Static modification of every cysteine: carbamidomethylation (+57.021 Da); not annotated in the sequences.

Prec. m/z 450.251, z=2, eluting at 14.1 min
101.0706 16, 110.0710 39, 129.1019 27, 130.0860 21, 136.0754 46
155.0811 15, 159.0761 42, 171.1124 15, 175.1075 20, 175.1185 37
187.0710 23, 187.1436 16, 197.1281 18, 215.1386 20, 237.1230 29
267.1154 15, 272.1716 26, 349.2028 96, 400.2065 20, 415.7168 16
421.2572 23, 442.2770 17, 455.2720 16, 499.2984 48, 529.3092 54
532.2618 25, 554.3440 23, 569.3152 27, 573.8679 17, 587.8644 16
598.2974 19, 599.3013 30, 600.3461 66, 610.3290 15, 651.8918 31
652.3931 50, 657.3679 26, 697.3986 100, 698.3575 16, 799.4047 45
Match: TTPTGGLPR - firm
Molecular formula: C38H66N12O13 | Monoisotopic mass: 898.4872 Da | Share of listed intensity explained: 34% | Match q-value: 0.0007 | Protein: Zinc finger protein Pegasus (IKZF5, Q9H5V7) | Position in protein: 233-241 | Stretches of unproven order: G6-L7
Annotated peaks:
101.0706 16 = n/a, 110.0710 39 = n/a, 129.1019 27 = n/a, 130.0860 21 = n/a, 136.0754 46 = n/a
155.0811 15 = n/a, 159.0761 42 = n/a, 171.1124 15 = n/a, 175.1075 20 = a2, 175.1185 37 = y1
187.0710 23 = n/a, 187.1436 16 = n/a, 197.1281 18 = n/a, 215.1386 20 = n/a, 237.1230 29 = n/a
267.1154 15 = n/a, 272.1716 26 = y2, 349.2028 96 = y7^2, 400.2065 20 = n/a, 415.7168 16 = n/a
421.2572 23 = n/a, 442.2770 17 = y4, 455.2720 16 = n/a, 499.2984 48 = y5, 529.3092 54 = n/a
532.2618 25 = n/a, 554.3440 23 = n/a, 569.3152 27 = n/a, 573.8679 17 = n/a, 587.8644 16 = n/a
598.2974 19 = n/a, 599.3013 30 = n/a, 600.3461 66 = y6, 610.3290 15 = n/a, 651.8918 31 = n/a
652.3931 50 = n/a, 657.3679 26 = n/a, 697.3986 100 = y7, 698.3575 16 = n/a, 799.4047 45 = n/a

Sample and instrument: Sample: Homo sapiens. Experimental condition: strain: JVM2; material: nuclear protein extract; genotype: BioID2-SOX11 fusion; treatment: doxycycline 0.1 ug/mL and biotin 50 uM; time: 24 h; extract: streptavidin pull-down of biotinylated proteins. The proteins were cleaved with trypsin. The spectra come from Orbitrap Fusion Lumos, and fragmentation was by HCD.